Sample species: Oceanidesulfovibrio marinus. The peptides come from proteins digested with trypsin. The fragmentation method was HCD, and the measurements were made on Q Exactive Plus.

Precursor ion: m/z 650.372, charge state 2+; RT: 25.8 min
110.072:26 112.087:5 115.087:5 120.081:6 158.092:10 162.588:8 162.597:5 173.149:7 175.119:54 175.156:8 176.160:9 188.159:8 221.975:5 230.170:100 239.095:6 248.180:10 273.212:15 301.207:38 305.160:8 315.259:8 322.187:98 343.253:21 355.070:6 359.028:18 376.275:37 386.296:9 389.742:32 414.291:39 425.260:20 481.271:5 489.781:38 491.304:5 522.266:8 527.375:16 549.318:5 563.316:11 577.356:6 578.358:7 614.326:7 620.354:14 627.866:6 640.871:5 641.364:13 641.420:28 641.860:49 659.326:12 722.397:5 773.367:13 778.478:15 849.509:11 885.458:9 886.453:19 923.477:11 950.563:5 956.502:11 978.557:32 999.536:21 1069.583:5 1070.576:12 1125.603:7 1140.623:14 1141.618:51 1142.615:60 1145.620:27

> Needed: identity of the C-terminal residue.
Residue: arginine (R).

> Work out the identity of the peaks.
110.072: immonium H; 112.087: immonium R-NH3; 120.081: immonium F; 158.092: y1-NH3; 175.119: y1; 230.170: cleaved tag; 273.212: a1; 301.207: b1; 305.160: y2-NH3; 322.187: y2; 386.296: a2; 389.742: b5++; 414.291: b2; 425.260: b6++; 481.271: b7-NH3++; 489.781: b7++; 522.266: y4; 527.375: b3; 563.316: b8++; 641.364: p-H2O++; 641.420: b4; 641.860: p-NH3++; 659.326: y5; 773.367: y6; 778.478: b5; 849.509: b6; 886.453: y7; 950.563: a7; 978.557: b7; 999.536: y8

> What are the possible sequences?
(+229.16)-ALLNHAEFR
Certainty: 0.99

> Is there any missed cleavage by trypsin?
Count: 0.

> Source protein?
Redox-sensing transcriptional repressor Rex (rex, A0A6P1ZL15), residues 105 to 113.